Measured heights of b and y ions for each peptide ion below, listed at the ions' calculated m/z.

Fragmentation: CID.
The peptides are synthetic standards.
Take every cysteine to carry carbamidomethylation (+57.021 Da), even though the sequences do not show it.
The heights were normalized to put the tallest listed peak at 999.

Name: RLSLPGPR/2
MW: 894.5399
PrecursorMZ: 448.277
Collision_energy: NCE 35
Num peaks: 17
175.119 160 y1
213.627 40 y4²⁺
270.192 80 b2
272.172 50 y2
312.695 130 b6²⁺
313.685 20 y6²⁺
329.193 50 y3
357.224 150 b3
361.221 20 b7²⁺
426.246 619 y4
470.309 999 b4
539.330 130 y5
567.361 90 b5
624.383 939 b6
626.362 629 y6
721.436 260 b7
739.446 929 y7

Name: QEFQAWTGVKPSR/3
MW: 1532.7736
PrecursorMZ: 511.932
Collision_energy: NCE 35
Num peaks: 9
322.198 125 y6²⁺
359.204 125 y3
372.722 375 y7²⁺
405.177 62 b3
465.761 624 y8²⁺
501.280 999 y9²⁺
565.309 500 y10²⁺
588.296 62 b10²⁺
638.844 749 y11²⁺

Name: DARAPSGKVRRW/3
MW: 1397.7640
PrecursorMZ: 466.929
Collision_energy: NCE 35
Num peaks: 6
343.172 167 b3
361.198 999 y2
493.288 666 y8²⁺
519.794 167 b10²⁺
528.807 999 y9²⁺
598.294 666 b6

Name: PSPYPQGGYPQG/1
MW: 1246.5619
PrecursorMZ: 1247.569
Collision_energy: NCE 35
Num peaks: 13
445.208 20 b4
464.214 20 y4
578.257 10 y6
670.320 90 b6
727.341 30 b7
784.362 50 b8
803.368 839 y8
947.426 929 b9
966.432 30 y9
1044.479 30 b10
1063.484 999 y10
1150.516 60 y11
1172.537 140 b11

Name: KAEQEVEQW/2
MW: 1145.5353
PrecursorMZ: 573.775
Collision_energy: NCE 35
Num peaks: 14
205.097 409 y1
329.182 45 b3
333.156 182 y2
407.701 45 b7²⁺
457.241 106 b4
462.198 257 y3
471.730 136 b8²⁺
561.267 409 y4
586.283 106 b5
685.352 636 b6
690.309 76 y5
814.394 590 b7
818.368 30 y6
942.453 999 b8

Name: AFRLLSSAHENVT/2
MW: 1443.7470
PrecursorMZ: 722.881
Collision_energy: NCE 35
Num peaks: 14
492.275 40 b9²⁺
556.796 80 b10²⁺
599.278 60 y5
601.382 50 b5
613.828 589 y11²⁺
663.352 999 b12²⁺
670.315 20 y6
688.414 20 b6
757.348 20 y7
775.446 20 b7
844.380 30 y8
846.483 80 b8
983.542 80 b9
1112.585 40 b10

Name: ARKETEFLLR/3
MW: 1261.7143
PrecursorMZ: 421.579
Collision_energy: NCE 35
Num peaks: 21
175.119 134 y1
228.146 73 b2
243.145 73 b4²⁺
274.681 73 y4²⁺
288.203 366 y2
293.669 73 b5²⁺
356.240 85 b3
358.190 219 b6²⁺
389.727 24 y6²⁺
401.287 731 y3
431.725 73 b7²⁺
485.283 134 b4
488.267 122 b8²⁺
518.295 24 y8²⁺
544.809 49 b9²⁺
548.355 999 y4
586.331 61 b5
596.346 73 y9²⁺
677.398 146 y5
715.373 110 b6
778.446 24 y6

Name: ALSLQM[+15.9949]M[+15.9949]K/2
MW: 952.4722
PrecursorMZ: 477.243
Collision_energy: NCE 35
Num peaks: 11
147.113 26 y1
185.128 208 b2
272.160 91 b3
294.148 26 y2
385.245 700 b4
441.184 182 y3
513.303 52 b5
569.242 324 y4
682.326 195 y5
769.358 999 y6
807.374 26 b7

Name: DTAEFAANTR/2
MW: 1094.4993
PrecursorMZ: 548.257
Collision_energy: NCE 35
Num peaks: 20
175.119 20 y1
217.082 90 b2
276.167 150 y2
288.119 80 b3
340.180 10 y6²⁺
390.210 400 y3
404.701 20 y7²⁺
417.162 450 b4
440.220 200 y8²⁺
461.247 659 y4
490.743 30 y9²⁺
532.284 749 y5
564.230 340 b5
635.267 470 b6
679.352 999 y6
706.304 310 b7
808.395 360 y7
820.347 120 b8
879.432 280 y8
921.395 40 b9

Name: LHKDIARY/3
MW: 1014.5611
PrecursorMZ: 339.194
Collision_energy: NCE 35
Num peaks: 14
182.081 10 y1
205.113 20 y3²⁺
247.640 180 b4²⁺
251.150 80 b2
261.655 30 y4²⁺
304.182 70 b5²⁺
379.245 20 b3
383.216 180 y6²⁺
409.219 270 y3
417.751 20 b7²⁺
451.746 999 y7²⁺
494.272 50 b4
522.303 110 y4
637.330 50 y5

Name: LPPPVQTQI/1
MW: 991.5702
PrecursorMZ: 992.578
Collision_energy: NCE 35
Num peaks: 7
504.318 30 b5
632.377 80 b6
685.388 30 y6
733.424 50 b7
782.441 999 y7
861.483 140 b8
879.493 400 y8